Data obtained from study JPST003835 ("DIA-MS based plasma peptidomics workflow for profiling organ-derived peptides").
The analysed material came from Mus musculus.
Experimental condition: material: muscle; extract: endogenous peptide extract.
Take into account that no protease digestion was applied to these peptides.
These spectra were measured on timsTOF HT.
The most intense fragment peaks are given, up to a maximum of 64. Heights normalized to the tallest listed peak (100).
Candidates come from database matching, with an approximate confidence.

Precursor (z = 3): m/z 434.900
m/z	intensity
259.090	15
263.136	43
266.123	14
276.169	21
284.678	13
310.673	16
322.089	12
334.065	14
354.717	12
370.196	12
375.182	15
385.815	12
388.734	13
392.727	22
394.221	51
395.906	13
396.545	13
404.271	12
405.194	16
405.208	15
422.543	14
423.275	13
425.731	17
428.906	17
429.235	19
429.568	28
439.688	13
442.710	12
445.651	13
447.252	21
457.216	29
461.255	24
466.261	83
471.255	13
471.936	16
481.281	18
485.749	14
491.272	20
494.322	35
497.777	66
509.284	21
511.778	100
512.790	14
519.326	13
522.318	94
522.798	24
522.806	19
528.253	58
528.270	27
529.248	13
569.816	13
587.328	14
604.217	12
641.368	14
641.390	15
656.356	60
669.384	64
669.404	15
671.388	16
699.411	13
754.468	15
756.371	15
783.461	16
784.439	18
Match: EEIFKKAGHPF
Match confidence: 99%
Modified residues: none; Elemental formula: C62H91N15O16; Cleavages seen: 8 of 10; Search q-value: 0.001; Order not shown by the fragments: G8-H9, P10-F11
Fragment annotation:
b2: 259.090
y2: 263.136
int AGH: 266.123
y7^2+: 392.727
int KAGH: 394.221
y4: 457.216
y8^2+: 466.261
b9-H2O^2+: 511.778
y9^2+: 522.806
y5: 528.253
y10^2+: 587.328
y6: 656.356
y7: 784.439